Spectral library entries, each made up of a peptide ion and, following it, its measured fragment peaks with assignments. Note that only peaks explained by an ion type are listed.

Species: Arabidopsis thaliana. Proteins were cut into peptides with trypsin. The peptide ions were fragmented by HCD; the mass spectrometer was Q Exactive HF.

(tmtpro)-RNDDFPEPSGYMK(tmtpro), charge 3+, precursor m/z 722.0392
120.081 26 immonium F;
136.076 5 immonium Y;
224.103 12 int. PSG-H2O;
242.114 13 int. PSG;
305.214 18 whole tag;
345.697 6 b3^2+;
360.155 5 int. DFP;
403.209 24 b4^2+;
451.320 100 y1;
582.360 11 y2;
589.792 8 b7^2+;
690.386 4 b3;
788.387 6 b4-NH3;
802.445 7 y4;
805.417 17 b4;
889.478 6 y5;
986.531 8 y6
Conf.: secure, 99%

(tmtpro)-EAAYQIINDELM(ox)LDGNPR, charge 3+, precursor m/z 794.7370
101.071 21 immonium Q;
102.055 16 immonium E;
136.076 94 immonium Y;
175.119 15 y1;
255.146 15 y2-NH3;
272.172 34 y2;
305.214 13 whole tag;
406.260 14 a1;
434.256 11 b1;
443.236 48 y4;
505.294 19 b2;
558.263 14 y5;
576.331 100 b3;
671.348 18 y6;
739.393 39 b4;
754.388 15 y7-CH4SO;
818.388 10 y7;
867.454 88 b5;
980.534 21 b6;
996.509 15 y9-CH4SO;
1225.580 17 y11-CH4SO
Conf.: secure, 99%

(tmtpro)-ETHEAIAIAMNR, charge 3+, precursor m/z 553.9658
102.056 9 immonium E;
104.053 4 immonium M;
110.072 100 immonium H;
112.087 4 immonium R-NH3;
157.134 7 int. AI-CO;
158.093 6 y1-NH3;
175.119 22 y1;
185.129 11 int. AI;
201.087 3 int. EA;
211.119 3 int. TH-CO;
239.114 6 int. TH;
256.166 12 int. AIA;
267.110 3 int. HE;
272.136 13 y2-NH3;
289.161 3 y2;
305.214 7 whole tag;
327.680 7 b3-H2O^2+;
336.686 49 b3^2+;
369.250 3 int. AIAI;
387.209 15 int. AIAM;
392.201 3 b4-H2O^2+;
401.207 62 b4^2+;
403.176 7 y3-NH3;
406.262 4 a1;
420.202 5 y3;
434.257 30 b1;
436.725 40 b5^2+;
474.213 5 y4-NH3;
491.240 19 y4;
493.269 3 b6^2+;
507.310 7 a2;
517.294 12 b2-H2O;
528.786 3 b7^2+;
535.305 56 b2;
604.323 21 y5;
644.368 3 a3;
672.364 9 b3;
675.361 45 y6;
788.445 24 y7;
801.406 3 b4;
859.482 29 y8;
988.523 15 y9
Conf.: secure, 99%

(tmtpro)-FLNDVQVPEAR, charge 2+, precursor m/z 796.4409
101.071 12 immonium Q;
120.081 31 immonium F;
158.092 17 y1-NH3;
175.119 81 y1;
246.156 62 y2;
298.139 11 int. PEA;
305.214 70 whole tag;
424.288 18 a1;
452.284 34 b1;
455.225 34 y4-NH3;
472.252 41 y4;
565.366 14 b2;
794.436 40 b4;
798.446 100 y7
Conf.: secure, 99%

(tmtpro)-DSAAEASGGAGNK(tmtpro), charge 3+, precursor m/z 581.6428
102.055 47 immonium E;
145.061 8 int. SG;
183.077 5 int. AE-H2O;
186.088 5 int. GGA;
201.087 23 int. AE;
202.082 17 int. SGG;
230.114 28 int. SAA;
273.119 7 int. ASGG;
305.214 33 whole tag;
420.241 15 b1;
451.320 61 y1;
507.274 15 b2;
548.339 5 y2-NH3;
550.316 7 a3;
560.300 8 b3-H2O;
565.363 28 y2;
578.311 87 b3;
605.357 13 y3-NH3;
622.385 72 y3;
649.348 100 b4;
693.422 12 y4;
750.394 6 a5;
778.390 80 b5;
807.464 13 y6;
849.427 24 b6;
894.497 7 y7;
936.459 5 b7
Conf.: secure, 99%

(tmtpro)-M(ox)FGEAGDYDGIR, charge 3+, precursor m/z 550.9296
102.055 39 immonium E;
104.053 17 immonium M;
112.087 12 immonium R-NH3;
120.081 100 immonium F;
136.076 53 immonium Y;
158.092 10 y1-NH3;
175.119 70 y1;
305.214 35 whole tag;
345.225 26 y3;
452.249 43 b1;
623.317 12 y5;
656.338 8 b3;
795.361 14 y7;
866.412 9 y8
Conf.: secure, 99%